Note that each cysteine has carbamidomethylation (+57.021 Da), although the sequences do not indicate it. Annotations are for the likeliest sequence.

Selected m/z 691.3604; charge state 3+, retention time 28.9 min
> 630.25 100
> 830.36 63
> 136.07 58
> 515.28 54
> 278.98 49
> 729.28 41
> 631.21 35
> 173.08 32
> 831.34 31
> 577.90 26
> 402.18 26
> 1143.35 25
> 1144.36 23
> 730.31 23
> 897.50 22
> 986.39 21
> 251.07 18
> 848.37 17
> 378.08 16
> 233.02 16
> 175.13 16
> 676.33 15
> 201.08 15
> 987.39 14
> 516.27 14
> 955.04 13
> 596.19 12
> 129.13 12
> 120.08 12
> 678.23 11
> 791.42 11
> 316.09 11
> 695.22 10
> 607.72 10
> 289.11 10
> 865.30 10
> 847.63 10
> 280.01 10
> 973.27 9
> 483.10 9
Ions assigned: {"y1": 175.13, "y2": 289.11, "y3": 402.18, "y4": 515.28, "y5": 630.25, "y6": 729.28, "y7": 830.36, "y9": 986.39, "y11^2": 607.72, "y12^2": 676.33, "y14^2": 791.42, "y15^2": 848.37, "y16^2": 897.50, "y17^2": 955.04, "b2": 278.98, "b3": 378.08, "b8": 973.27, "b10": 1143.35, "a2": 251.07, "imm. Y": 136.07, "y4+i": 516.27, "y5+i": 631.21, "y6+i": 730.31, "y7+i": 831.34, "y9+i": 987.39, "b10+i": 1144.36}
ID: YDVLTEHDLGVTVDLINR [0.99]
Molecular formula: C91H146N24O31
Error: +0.4 ppm
Matched intensity: 79%
Backbone bonds with an ion: 16 of 17
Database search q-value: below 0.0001
Protein match: RNA polymerase II-associated factor 1 homolog (atms, Q9VN55)
Residues: 71-88
Observed mass: 2071.059 Da
Order not shown by the fragments: T5-E6

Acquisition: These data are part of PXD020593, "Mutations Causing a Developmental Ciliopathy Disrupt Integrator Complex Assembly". The study's record names Drosophila melanogaster and Homo sapiens. Sample details: strain: S2. The proteins underwent trypsin digestion. The data come from Orbitrap Fusion. Fragments were measured at unit resolution, so match them within 0.5 m/z.